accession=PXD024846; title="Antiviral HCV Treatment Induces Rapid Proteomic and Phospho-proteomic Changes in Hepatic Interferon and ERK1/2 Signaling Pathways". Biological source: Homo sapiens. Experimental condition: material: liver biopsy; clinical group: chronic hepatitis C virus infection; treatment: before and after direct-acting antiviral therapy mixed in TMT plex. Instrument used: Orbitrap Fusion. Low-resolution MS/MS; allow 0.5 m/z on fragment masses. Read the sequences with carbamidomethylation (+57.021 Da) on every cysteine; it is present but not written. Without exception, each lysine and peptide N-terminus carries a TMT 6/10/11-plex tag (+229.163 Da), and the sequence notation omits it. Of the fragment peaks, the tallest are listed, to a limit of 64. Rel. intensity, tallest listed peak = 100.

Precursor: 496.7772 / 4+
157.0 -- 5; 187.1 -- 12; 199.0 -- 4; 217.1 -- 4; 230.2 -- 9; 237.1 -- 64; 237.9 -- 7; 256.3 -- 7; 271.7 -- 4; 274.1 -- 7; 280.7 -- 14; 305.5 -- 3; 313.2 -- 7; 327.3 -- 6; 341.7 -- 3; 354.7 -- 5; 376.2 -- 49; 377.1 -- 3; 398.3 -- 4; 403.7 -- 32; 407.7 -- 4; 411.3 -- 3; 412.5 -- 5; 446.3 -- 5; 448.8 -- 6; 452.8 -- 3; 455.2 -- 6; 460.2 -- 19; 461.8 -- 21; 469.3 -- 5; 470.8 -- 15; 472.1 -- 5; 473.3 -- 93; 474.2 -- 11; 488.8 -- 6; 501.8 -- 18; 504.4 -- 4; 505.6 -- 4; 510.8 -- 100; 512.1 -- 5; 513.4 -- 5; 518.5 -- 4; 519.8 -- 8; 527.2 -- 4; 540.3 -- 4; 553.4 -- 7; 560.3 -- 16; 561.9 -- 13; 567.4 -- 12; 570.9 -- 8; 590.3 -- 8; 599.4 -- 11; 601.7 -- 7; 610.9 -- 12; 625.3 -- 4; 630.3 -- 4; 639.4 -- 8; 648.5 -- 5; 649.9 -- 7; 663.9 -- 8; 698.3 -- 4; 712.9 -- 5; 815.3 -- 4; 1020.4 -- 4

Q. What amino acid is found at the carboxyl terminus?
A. Lysine, written K.

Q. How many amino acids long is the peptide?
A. 14 amino acid residues.

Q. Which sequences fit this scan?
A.
1. RGS[+79.9663]LTLTISGESPK: 0.90
2. RGSLT[+79.9663]LTISGESPK: 0.05
The doubt is over which residue is modified.

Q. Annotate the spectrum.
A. 376.2 y1 +K, 473.3 y2 +P, 237.1 y2²⁺, 560.3 y3 +S, 280.7 y3²⁺, 519.8 b7²⁺, 648.5 b10²⁺ +ISG, 712.9 b11²⁺ +E, 625.3 b4-H3PO4, 313.2 b4-H3PO4²⁺, 460.2 b6-H2O²⁺, 470.8 b7-H3PO4²⁺, 510.8 b7-H2O²⁺, 527.2 b8-H3PO4²⁺, 567.4 b8-H2O²⁺, 570.9 b9-H3PO4²⁺, 610.9 b9-H2O²⁺, 599.4 b10-H3PO4²⁺, 663.9 b11-H3PO4²⁺, 377.1 y1 iso1, 474.2 y2 iso1

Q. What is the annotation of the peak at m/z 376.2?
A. Ion y1 is the peak at m/z 376.2: the last residue (K), charge 1+.

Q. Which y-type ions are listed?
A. y1, y2 and y3.